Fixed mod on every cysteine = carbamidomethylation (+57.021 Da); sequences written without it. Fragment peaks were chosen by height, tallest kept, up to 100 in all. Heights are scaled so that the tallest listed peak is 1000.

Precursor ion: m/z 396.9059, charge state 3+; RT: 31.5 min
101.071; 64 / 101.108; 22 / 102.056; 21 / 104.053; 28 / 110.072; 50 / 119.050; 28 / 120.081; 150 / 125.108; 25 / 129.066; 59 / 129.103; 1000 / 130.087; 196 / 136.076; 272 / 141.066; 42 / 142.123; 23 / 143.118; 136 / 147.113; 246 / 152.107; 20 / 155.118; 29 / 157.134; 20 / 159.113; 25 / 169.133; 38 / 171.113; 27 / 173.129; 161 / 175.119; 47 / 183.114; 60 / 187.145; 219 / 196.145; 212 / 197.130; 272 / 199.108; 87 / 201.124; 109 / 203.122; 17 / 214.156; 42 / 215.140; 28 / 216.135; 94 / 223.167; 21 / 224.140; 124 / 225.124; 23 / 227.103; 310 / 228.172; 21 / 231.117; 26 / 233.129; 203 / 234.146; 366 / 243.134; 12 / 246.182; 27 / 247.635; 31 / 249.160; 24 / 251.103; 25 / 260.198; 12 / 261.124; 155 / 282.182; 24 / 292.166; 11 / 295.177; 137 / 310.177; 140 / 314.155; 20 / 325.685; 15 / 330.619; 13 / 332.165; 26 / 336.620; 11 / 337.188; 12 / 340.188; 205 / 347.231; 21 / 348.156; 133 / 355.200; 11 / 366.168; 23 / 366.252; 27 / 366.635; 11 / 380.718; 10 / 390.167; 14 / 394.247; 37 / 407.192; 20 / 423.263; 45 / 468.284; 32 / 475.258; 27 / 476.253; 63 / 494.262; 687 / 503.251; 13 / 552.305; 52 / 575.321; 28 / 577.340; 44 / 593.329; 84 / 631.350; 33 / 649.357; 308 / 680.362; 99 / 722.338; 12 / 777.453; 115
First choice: QLAVKPEIYK 99%
Calculated monoisotopic mass: 1187.6914 Da
Cleavages seen: 6 of 9
From protein: Alcohol dehydrogenase iron-type/glycerol dehydrogenase GldA domain-containing protein (HMPREF9195_01866, A0AA87NKV4)
Position in protein: 3-12
Marked peaks:
  129.103 y1-H2O
  649.357 y5
  136.076 imm(Y)
  147.113 y1
  340.188 internal PEI
  130.087 y1-NH3
  310.177 y2
  295.177 b3-H2O
  224.140 b2-H2O
  777.453 y6
  101.071 a1
  552.305 y4
  423.263 y3
  214.156 a2
  394.247 b4-H2O
  631.350 y5-H2O
  468.284 internal KPEI
  225.124 b2-NH3
  101.108 imm(K)
  102.056 imm(E)
  503.251 internal PEIY
  337.188 internal KPE-H2O
  292.166 y2-H2O
  355.200 internal KPE
  380.718 y6-NH3^2

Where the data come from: The protease used was trypsin. Acquisition was done on Q Exactive.